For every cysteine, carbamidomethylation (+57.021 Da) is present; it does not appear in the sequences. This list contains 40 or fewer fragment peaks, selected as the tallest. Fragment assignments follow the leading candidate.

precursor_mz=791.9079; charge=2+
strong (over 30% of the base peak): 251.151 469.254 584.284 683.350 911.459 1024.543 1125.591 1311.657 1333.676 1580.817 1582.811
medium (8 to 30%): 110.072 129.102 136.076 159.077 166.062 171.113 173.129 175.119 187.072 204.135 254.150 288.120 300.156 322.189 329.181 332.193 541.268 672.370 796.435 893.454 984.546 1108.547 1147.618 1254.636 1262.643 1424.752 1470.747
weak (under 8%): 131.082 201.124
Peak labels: immonium H at 110.072, y1-H2O at 129.102, a2 at 131.082, b2 at 159.077, LG internal at 171.113, SL-CO internal at 173.129, GE internal at 187.072, SL internal at 201.124, y2 at 204.135, b3-H2O at 254.150, GET internal at 288.120, LGE internal at 300.156, b4 at 329.181, y3 at 332.193, y4 at 469.254, b6-H2O at 541.268, y5 at 584.284, y6 at 683.350, y7 at 796.435, y8-H2O at 893.454, y8 at 911.459, y9 at 1024.543, y10 at 1125.591, y11 at 1254.636, y12 at 1311.657, y13 at 1424.752, prec at 1582.811
Candidates:
1. ASLGETIDIVDHQGK, 99%
Molecular formula: C67H111N19O25 | Calculated mass: 1581.7999 Da | Cleavages seen: 12 of 14

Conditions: The sample is from Enterobacter cloacae. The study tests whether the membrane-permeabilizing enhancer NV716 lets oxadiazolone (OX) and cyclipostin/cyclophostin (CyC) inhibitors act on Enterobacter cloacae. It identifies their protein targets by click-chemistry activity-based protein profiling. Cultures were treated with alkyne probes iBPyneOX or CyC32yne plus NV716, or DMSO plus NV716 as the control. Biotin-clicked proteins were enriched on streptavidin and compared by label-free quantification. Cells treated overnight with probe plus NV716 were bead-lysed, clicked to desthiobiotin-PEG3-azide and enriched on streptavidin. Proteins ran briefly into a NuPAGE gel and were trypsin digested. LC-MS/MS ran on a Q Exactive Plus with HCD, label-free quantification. Sample details: strain: ATCC 23355; material: cell lysate; extract: streptavidin enrichment of click-labelled proteins. The protein sample was treated with trypsin for digestion. The experiment used Q Exactive Plus as its mass spectrometer. These are deconvoluted peaks, so an ion of higher charge, the precursor included, can appear at its 1+ m/z.